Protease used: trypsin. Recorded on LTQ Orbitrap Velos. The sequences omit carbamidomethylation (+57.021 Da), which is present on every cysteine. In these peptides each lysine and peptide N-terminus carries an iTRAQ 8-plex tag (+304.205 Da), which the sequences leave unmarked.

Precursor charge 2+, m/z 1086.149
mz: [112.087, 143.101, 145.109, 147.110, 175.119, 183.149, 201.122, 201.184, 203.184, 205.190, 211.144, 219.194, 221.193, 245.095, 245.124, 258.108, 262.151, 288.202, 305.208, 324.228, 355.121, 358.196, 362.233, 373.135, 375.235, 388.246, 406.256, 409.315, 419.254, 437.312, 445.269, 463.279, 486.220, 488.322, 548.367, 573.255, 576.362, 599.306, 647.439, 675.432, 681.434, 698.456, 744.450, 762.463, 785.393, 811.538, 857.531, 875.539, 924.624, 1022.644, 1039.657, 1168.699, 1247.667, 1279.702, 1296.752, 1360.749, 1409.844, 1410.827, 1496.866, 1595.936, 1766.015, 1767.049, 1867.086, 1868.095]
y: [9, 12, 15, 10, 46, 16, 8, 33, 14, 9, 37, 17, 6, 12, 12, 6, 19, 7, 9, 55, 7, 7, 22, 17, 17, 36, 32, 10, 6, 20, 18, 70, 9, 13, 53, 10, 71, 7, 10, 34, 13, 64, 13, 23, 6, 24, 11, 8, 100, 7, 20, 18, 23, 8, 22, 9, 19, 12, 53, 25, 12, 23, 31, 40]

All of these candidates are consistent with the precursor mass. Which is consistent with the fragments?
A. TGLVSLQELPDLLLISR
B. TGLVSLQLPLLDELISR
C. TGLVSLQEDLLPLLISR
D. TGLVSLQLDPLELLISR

Choice C, TGLVSLQEDLLPLLISR.

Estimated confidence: 99%
Matched peaks: 924.624: y8+; 576.362: b3+; 463.279: b2+; 698.456: y6+; 324.228: internal LLP; 548.367: a3+; 1496.866: y13+; 175.119: y1+; 211.144: internal LP; 675.432: b4+; 406.256: b1+; 1595.936: y14+; 811.538: y7+; 1247.667: b9+; 762.463: b5+; 1296.752: y11+; 1039.657: y9+; 437.312: internal LLPL; 262.151: y2+; 1409.844: y12+; 445.269: b2-H2O+; 1168.699: y10+; 373.135: internal QED; 375.235: y3+; 183.149: internal LP-CO; 744.450: b5-H2O+; 681.434: y6-NH3+; 488.322: y4+; 1766.015: y16+; 245.124: y2-NH3+; 857.531: b6-H2O+; 647.439: a4+; 112.087: immonium R-NH3; 1360.749: b10+; 486.220: internal LQED; 875.539: b6+; 1279.702: y11-NH3+; 201.122: internal SL; 1022.644: y9-NH3+; 258.108: internal QE